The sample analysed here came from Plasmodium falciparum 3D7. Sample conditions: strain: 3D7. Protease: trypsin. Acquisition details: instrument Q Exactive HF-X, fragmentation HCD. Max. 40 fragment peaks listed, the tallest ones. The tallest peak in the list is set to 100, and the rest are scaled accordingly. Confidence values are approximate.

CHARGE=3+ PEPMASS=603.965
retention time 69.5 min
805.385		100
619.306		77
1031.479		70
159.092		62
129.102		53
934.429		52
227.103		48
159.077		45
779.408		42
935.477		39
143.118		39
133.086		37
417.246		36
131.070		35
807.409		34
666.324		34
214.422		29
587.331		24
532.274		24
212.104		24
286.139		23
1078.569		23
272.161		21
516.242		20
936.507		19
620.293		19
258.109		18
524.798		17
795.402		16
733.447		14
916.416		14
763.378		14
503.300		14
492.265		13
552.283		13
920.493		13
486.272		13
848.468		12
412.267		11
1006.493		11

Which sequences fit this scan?
FEKFNIPEWSDIER (prob. 99%)

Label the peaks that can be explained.
immonium W: 159.092
internal PE: 227.103
y3: 417.246
internal KFNI: 503.300
y8^2+: 516.242
y4: 532.274
b4: 552.283
y5: 619.306
b5: 666.324
b6: 779.408
y6: 805.385
y7-18: 916.416
y7: 934.429
y8: 1031.479

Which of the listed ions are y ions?
y3, y4, y5, y6, y7 and y8.

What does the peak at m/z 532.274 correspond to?
The peak at m/z 532.274 belongs to y4, i.e. the last 4 residues (DIER), charge 1+.

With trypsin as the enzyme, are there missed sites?
1 missed: after K3.